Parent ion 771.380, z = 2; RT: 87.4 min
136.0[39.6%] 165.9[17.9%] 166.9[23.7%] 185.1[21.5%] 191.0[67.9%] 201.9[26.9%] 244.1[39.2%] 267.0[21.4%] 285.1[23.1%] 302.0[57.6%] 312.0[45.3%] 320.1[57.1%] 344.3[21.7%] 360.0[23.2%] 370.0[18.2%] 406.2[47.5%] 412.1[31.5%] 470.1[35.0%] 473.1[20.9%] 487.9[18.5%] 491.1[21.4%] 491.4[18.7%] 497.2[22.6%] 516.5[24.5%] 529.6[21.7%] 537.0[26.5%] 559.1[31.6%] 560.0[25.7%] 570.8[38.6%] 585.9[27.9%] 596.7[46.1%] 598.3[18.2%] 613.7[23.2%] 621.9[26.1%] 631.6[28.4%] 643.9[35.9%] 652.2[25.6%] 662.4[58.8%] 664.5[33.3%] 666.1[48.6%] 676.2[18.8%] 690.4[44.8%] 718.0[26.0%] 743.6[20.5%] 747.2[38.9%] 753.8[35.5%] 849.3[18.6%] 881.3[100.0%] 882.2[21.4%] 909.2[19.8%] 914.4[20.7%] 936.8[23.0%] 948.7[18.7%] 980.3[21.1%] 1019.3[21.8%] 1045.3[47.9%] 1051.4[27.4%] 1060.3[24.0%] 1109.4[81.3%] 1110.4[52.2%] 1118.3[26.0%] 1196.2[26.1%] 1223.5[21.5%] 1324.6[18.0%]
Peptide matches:
1. AFTIEVDM[+15.9949]VNSTAK, probability 99%
Mods: oxidation on M8
Molecular formula: C66H108N16O24S
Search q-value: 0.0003
Organism: Cupriavidus necator
Neutral mass: 1540.745 Da
Fragment assignments:
- 191.0: a2
- 320.1: b3
- 406.2: y4
- 662.4: y12^2
- 881.3: y8
- 882.2: y8+i
- 980.3: y9
- 1109.4: y10
- 1110.4: y10+i
- 1223.5: b11
- 1324.6: b12

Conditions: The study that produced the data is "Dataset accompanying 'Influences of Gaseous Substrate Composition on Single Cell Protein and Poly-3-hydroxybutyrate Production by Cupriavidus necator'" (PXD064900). This sample is of Cupriavidus necator H16 origin. Cupriavidus necator was grown in bioreactors on different H2:CO2 gas ratios (1:1, 3:1, 8:1) to study single cell protein and PHB production. Cell pellets were sampled on days 0, 1 and 7 for label-free proteomics to compare protein expression across gas ratios and time. The sample: strain: H16 (ATCC 17699); material: cell pellet; medium: defined minimal medium DSM 55 modified. The sample was digested using trypsin. Recorded on Orbitrap Fusion Lumos. Fragment tolerance: 0.5 m/z.